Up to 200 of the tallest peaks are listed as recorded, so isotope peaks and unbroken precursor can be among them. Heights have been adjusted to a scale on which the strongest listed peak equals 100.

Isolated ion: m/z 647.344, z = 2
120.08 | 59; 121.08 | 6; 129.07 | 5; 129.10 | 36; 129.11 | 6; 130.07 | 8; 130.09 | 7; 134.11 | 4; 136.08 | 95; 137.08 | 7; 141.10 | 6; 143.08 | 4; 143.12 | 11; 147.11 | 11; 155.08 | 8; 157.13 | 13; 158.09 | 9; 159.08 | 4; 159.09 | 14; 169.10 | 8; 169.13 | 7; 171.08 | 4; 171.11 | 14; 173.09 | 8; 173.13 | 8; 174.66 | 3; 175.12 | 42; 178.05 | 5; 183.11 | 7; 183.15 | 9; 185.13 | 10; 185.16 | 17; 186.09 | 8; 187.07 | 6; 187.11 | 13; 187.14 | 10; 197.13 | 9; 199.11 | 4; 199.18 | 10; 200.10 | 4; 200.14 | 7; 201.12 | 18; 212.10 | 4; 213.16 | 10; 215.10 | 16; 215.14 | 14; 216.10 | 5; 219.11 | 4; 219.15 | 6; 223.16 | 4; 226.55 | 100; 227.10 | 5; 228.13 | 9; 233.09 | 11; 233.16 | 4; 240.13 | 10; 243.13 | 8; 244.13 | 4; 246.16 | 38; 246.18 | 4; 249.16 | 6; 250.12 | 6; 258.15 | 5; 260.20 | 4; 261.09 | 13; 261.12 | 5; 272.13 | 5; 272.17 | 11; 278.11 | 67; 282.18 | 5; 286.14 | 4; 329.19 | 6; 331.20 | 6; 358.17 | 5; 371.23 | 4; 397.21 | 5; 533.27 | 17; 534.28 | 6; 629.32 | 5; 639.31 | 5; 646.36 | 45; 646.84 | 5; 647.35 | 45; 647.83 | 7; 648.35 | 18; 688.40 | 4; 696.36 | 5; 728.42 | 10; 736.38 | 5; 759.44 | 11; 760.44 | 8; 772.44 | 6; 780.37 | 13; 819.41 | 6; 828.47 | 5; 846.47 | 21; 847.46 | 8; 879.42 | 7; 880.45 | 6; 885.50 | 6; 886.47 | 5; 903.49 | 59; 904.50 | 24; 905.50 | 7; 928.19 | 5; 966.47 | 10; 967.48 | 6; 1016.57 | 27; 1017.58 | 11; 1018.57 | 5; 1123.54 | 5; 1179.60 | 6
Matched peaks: 129.11 is R immonium, 136.08 is Y immonium, 137.08 is Y immonium M+1, 158.09 is y1-NH3, 175.12 is y1, 240.13 is internal-IGS-H2O, 246.16 is y2, 250.12 is a2, 258.15 is internal-IGS, 261.09 is b2-NH3, 278.11 is b2, 371.23 is internal-IGSL, 533.27 is y5, 534.28 is y5 M+1, 629.32 is y6-NH3, 647.35 is prec^2+, 759.44 is y7, 760.44 is y7 M+1, 828.47 is y8-H2O, 846.47 is y8, 886.47 is y9-NH3, 903.49 is y9, 904.50 is y9 M+1, 905.50 is y9 M+2, 1016.57 is y10, 1017.58 is y10 M+1, 1018.57 is y10 M+2
Candidates: {"YNIGSLITADAR": 0.99}
Explained intensity: 40%
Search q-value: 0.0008
Measured neutral mass: 1292.673 Da

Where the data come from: Sample details: material: tomb wall material. Digest: trypsin. Note that the instrument was Orbitrap Exploris 480.